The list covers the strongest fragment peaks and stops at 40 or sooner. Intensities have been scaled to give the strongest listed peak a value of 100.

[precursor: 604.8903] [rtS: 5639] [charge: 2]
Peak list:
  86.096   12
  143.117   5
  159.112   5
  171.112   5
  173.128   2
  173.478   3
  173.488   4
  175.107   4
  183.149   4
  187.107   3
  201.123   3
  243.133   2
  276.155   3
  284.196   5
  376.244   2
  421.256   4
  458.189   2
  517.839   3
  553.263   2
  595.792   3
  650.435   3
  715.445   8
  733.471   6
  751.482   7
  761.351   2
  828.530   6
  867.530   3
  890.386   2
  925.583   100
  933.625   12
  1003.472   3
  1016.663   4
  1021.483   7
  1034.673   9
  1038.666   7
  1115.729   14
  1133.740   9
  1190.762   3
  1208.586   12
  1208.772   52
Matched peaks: 175.107 [y2+]; 276.155 [y3+]; 715.445 [y7+]; 828.530 [y8+]; 925.583 [y9+]; 1038.666 [y10+]; 171.112 [b2+]; 284.196 [b3+]; 933.625 [b9+]; 1034.673 [b10+]; 517.839 [b10++]; 1133.740 [b11+]; 1016.663 [b10-H2O+]; 1115.729 [b11-H2O+]; 143.117 [a2+]; 1208.772 [parent+]; 173.128 [int. TV-CO]; 201.123 [int. TV]; 650.435 [int. PIARVL]; 86.096 [imm L/I]
Best candidate: GLLPIARVLTVG
Conf.: very high, 99%
Modified residues: none
Chemical formula: C56H101N15O14
Calculated mass: 1207.7652 Da
Precursor mass error: +0.7 ppm
Cleavages seen: 7 of 11
Taxon: Homo sapiens
Neutral mass: 1207.766 Da

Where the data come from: The sample was sourced from Homo sapiens. Sample details: run type: fraction series; strain: SK-N-MC expressing HLA-A*02:01; material: cells; health: Ewing sarcoma; treatment: untreated; extract: HLA class I peptides (bb7.2 immunoprecipitation); fraction: 2. The experiment did not involve protease digestion of the sample. The instrument was Orbitrap Fusion.